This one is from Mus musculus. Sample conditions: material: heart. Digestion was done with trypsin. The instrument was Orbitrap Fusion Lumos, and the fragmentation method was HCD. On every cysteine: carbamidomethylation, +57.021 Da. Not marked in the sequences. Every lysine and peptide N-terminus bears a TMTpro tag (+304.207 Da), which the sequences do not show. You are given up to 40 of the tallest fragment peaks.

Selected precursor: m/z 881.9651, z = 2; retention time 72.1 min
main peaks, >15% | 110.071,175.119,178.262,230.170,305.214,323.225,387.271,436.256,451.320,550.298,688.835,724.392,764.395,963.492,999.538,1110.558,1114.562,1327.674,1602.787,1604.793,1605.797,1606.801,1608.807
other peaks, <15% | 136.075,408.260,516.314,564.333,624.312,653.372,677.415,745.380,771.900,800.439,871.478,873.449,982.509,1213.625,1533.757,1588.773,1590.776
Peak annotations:
- 110.071: imm H
- 175.119: y1
- 305.214: cleaved tag
- 387.271: y3
- 408.260: a1
- 436.256: b1
- 516.314: y4
- 550.298: b2
- 624.312: b8 2+
- 653.372: y5
- 688.835: b9 2+
- 745.380: b10 2+
- 764.395: b4
- 800.439: y6
- 871.478: y7
- 873.449: parent-NH3 2+
- 963.492: b6
- 982.509: y8-NH3
- 999.538: y8
- 1110.558: b7
- 1114.562: y9
- 1213.625: y10
- 1327.674: y11
First choice: MNVDQAFHELVR
Estimated confidence: 0.99
Modified residues: only the fixed ones
Elemental formula: C71[13C]7H124N20[15N]2O22S
Share of listed intensity explained: 50%
Bond coverage: 11 of 11
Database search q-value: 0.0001
Source protein: Ras-related protein R-Ras2 (Rras2, P62071)
Taxon: Mus musculus
Observed mass: 1761.916 Da
Order not fixed by the main ion series: none